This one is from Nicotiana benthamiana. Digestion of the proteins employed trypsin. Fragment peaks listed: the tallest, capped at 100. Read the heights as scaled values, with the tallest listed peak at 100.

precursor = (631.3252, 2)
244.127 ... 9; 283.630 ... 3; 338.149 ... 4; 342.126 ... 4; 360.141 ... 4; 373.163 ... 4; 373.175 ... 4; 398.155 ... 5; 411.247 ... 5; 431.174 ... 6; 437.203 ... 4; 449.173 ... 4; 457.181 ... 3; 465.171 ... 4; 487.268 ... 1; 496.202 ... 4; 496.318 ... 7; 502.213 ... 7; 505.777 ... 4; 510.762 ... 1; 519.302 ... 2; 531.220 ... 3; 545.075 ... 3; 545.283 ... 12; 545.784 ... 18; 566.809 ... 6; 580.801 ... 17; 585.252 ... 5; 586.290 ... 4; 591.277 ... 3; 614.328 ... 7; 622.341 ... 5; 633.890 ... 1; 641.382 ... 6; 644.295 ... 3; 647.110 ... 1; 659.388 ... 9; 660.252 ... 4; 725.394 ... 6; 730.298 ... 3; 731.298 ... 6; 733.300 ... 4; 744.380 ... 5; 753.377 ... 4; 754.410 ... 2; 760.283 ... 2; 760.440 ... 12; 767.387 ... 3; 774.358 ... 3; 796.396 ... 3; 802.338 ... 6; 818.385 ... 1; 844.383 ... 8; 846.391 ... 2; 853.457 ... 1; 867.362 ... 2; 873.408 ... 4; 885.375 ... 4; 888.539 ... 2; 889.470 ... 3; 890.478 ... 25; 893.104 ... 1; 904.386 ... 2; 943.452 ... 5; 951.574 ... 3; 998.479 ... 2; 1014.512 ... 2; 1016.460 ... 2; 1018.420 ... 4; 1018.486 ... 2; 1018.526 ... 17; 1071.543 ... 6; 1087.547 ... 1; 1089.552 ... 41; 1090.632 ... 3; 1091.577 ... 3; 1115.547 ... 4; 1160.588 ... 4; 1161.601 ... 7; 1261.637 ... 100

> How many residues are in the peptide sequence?
Number of residues: 11.

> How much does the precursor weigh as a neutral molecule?
Result 1260.636 Da; calc: (m/z − 1.00728) × 2.

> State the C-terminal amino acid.
K = lysine.

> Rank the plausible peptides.
TAAEETYHIVK
Estimated confidence: near certain, 99%
Competing matches: none close

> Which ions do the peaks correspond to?
y4+ 496.318, y5+ 659.388, y6+ 760.440, y7+ 889.470, y8+ 1018.526, y9+ 1089.552, y9++ 545.283, y10+ 1160.588, y10++ 580.801, b3+ 244.127, b4+ 373.175, b5+ 502.213, b9+ 1016.460, b10+ 1115.547, y9-H2O+ 1071.543, b6-H2O+ 585.252, b8-H2O+ 885.375, a10+ 1087.547, parent+ 1261.637, int. EET 360.141, int. AEET 431.174, int. ETYH 531.220

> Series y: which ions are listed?
y4, y5, y6, y7, y8, y9 and y10.